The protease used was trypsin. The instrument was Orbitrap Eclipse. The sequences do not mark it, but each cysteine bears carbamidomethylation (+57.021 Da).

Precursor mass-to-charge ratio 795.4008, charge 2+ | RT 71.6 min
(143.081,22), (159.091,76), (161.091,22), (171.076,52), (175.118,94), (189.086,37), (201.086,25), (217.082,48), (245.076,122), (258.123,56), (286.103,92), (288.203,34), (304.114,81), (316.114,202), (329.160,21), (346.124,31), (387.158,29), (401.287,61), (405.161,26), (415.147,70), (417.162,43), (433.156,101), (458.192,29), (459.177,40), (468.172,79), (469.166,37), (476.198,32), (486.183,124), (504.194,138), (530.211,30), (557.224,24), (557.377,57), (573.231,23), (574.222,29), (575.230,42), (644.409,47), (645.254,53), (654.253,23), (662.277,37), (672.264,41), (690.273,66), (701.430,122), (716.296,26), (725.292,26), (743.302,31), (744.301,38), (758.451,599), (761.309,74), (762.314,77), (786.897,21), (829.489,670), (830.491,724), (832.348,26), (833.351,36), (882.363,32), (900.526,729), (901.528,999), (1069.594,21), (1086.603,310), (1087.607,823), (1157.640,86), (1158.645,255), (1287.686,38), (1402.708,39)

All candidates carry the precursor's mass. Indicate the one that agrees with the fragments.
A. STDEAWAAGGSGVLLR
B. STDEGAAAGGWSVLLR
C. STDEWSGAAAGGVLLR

Chosen: A (STDEAWAAGGSGVLLR). Matching the b and y ions to the spectrum gives 18 for A, 8 for B and 8 for C.

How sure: very high, 99%
Interpreted peaks: 143.081 is int. AA | 159.091 is W immonium | 161.091 is a2 | 171.076 is b2-H2O | 175.118 is y1 | 189.086 is b2 | 201.086 is int. EA | 217.082 is int. TD | 245.076 is int. DE | 258.123 is int. AW | 286.103 is b3-H2O | 288.203 is y2 | 304.114 is b3 | 316.114 is int. DEA | 329.160 is int. AWA | 346.124 is int. TDE | 401.287 is y3 | 405.161 is a4 | 415.147 is b4-H2O | 417.162 is int. TDEA | 433.156 is b4 | 476.198 is a5 | 486.183 is b5-H2O | 504.194 is b5 | 557.377 is y5 | 644.409 is y6 | 662.277 is a6 | 672.264 is b6-H2O | 690.273 is b6 | 701.430 is y7 | 743.302 is b7-H2O | 758.451 is y8 | 761.309 is b7 | 829.489 is y9 | 832.348 is b8 | 900.526 is y10 | 1086.603 is y11 | 1157.640 is y12